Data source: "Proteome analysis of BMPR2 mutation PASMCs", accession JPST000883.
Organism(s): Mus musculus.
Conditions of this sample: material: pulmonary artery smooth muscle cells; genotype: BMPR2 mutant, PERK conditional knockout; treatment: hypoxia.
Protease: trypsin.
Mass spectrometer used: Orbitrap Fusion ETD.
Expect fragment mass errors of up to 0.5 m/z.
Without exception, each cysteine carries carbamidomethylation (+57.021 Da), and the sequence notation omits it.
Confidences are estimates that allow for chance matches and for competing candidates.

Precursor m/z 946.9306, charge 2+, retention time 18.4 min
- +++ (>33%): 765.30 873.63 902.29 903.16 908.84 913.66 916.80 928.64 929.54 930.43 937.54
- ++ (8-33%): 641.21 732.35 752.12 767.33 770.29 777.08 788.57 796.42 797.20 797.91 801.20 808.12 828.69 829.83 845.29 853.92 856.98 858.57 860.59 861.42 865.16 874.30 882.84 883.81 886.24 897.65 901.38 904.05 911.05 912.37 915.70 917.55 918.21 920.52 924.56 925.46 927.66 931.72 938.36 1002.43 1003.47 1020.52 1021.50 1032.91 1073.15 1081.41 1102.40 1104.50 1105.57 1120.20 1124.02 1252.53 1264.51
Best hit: GNPSSSVEDHIEYHGHK
Estimated confidence: high
PTMs: none
Elemental formula: C80H117N25O29
Intensity explained: 7%
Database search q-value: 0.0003
Organism: Mus musculus
Residues the ladder does not order: G1-N2, P3-V7, E8-D9, H10-I11, Y13-K17
Peak annotations:
| m/z | ion |
|---|---|
| 861.42 | y15 2+ |
| 1020.52 | y8 |
| 1264.51 | y10 |
| 1252.53 | b12 |
| 641.21 | y5 |
| 770.29 | y6 |